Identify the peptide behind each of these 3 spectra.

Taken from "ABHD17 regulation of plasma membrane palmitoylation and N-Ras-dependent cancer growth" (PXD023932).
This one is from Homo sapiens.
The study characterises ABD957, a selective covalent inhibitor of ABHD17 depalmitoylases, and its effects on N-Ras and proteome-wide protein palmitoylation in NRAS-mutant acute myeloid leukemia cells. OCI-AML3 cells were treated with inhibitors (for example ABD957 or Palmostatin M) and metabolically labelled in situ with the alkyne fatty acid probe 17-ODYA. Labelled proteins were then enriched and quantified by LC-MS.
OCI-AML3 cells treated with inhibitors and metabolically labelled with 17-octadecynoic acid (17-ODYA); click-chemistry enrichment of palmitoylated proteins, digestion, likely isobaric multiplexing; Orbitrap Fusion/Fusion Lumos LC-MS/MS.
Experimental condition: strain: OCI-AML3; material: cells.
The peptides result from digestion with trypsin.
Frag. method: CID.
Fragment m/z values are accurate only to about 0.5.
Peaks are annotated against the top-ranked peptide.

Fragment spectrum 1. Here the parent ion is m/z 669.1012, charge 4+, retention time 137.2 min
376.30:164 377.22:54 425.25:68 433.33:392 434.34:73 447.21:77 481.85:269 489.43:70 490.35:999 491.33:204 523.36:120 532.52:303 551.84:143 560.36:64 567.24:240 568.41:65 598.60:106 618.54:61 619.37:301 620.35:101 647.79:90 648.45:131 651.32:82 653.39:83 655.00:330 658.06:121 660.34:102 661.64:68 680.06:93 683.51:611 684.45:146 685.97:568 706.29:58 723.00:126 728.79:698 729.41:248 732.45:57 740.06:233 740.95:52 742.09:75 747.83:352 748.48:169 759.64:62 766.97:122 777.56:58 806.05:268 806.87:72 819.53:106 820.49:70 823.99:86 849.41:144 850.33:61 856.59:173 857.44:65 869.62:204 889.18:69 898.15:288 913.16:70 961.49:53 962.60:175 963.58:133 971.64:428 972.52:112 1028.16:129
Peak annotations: y(1) +K(tmt) (376.30); y(2) +G (433.33); y(3) +G (490.35); y(4) +E (619.37); y(5) +L (732.45); y(10) 2+ (655.00); y(12) 2+ +NM (777.56); y(13) 2+ +G (806.05); y(14) 2+ +T (856.59); y(15) 2+ +I (913.16); b(3) +(tmt)-SSY (567.24); b(6) +PGQ (849.41); b(8) 2+ +IT (532.52); b(11) 2+ +GNM (683.51); b(12) 2+ +I (740.06); b(14) 2+ +C(cam)V (869.62); b(15) 2+ +G (898.15); b(16) 2+ +F (971.64); b(17) 2+ +L (1028.16); b(7) or b(16)-H2O 2+ (962.60); y(1) 13C (377.22); y(2) 13C (434.34); y(3) 13C (491.33); b(3) 13C (568.41); y(4) 13C (620.35); b(6) 13C (850.33)
Peptide: (tmt)-SSYPGQITGNMIC(cam)VGFLEGGK(tmt) - 0.99

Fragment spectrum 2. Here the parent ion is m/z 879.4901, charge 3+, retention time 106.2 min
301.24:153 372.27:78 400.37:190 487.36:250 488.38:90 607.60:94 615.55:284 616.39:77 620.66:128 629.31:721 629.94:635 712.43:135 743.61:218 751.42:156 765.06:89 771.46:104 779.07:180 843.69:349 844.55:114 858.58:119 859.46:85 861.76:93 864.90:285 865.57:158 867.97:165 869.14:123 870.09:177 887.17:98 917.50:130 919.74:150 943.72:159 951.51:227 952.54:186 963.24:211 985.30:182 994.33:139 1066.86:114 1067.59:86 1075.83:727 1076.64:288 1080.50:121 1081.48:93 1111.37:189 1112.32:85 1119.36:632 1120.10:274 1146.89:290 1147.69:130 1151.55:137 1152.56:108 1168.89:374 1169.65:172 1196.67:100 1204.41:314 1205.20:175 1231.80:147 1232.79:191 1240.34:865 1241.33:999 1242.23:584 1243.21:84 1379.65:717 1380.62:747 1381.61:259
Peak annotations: y(7) (751.42); y(9) +SI (951.51); y(10) +E (1080.50); y(11) +A (1151.55); y(13) +PM (1379.65); y(15) 2+ +TK(tmt) (919.74); y(16) 2+ +S (963.24); y(19) 2+ +SPQ (1119.36); y(20) 2+ +V (1168.89); b(1) +(tmt)-A (301.24); b(2) +V (400.37); b(5) +SPQ (712.43); b(8) 2+ +STK(tmt) (629.31); b(10) 2+ +PM (743.61); b(11) 2+ +A (779.07); b(12) 2+ +E (843.69); b(13) 2+ +S (887.17); b(14) 2+ +I (943.72); b(15) 2+ +T (994.33); b(17) 2+ +YA (1111.37); b(18) 2+ +A (1146.89); b(20) 2+ +VA (1231.80); b(15)-H2O 2+ (985.30); a(2) (372.27); a(6) (771.46); y(5) or b(3) (487.36); b(16)-H2O 2+ or y(18)-H2O 2+ (1066.86); y(18) 2+ or b(16) 2+ (1075.83); y(10) 13C (1081.48); y(11) 13C (1152.56); y(13) 13C (1380.62)
Peptide: (tmt)-AVSPQSTK(tmt)PMAESITYAAVAR - 0.99

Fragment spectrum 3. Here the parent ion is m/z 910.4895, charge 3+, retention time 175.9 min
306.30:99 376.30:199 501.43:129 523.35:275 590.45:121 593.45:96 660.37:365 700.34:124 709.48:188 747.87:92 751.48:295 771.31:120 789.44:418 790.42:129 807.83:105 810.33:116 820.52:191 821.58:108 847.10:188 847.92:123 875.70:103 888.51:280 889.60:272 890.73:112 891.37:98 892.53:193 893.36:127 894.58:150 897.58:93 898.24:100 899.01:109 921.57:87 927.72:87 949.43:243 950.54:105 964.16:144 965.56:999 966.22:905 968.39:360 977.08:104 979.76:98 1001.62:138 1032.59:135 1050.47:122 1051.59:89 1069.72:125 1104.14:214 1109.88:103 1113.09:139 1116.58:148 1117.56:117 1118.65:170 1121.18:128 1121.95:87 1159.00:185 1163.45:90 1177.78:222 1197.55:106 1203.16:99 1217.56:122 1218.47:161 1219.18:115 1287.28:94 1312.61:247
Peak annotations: y(1) +K(tmt) (376.30); y(2) +F (523.35); y(3) +H (660.37); y(4) +E (789.44); y(5) +V (888.51); y(6) +L (1001.62); y(6) 2+ (501.43); y(7) +D (1116.58); y(8) +T (1217.56); y(10) 2+ +SL (709.48); y(18) 2+ (1118.65); b(3) +(tmt)-YTV (593.45); b(6) +GGL (820.52); b(7) +E (949.43); b(8) +T (1050.47); b(9) +F (1197.55); b(10) +D (1312.61); b(15) 2+ (921.57); b(18) 2+ +VEH (1104.14); b(19) 2+ +F (1177.78); b(8)-H2O (1032.59); b(12)-H2O 2+ (747.87); b(11) 2+ or y(10)-H2O 2+ (700.34); y(4) 13C (790.42); b(6) 13C (821.58); b(7) 13C (950.54); b(8) 13C (1051.59); y(7) 13C (1117.56)
Peptide: (tmt)-YTVGGLETFDSLTDLVEHFK(tmt) - 0.99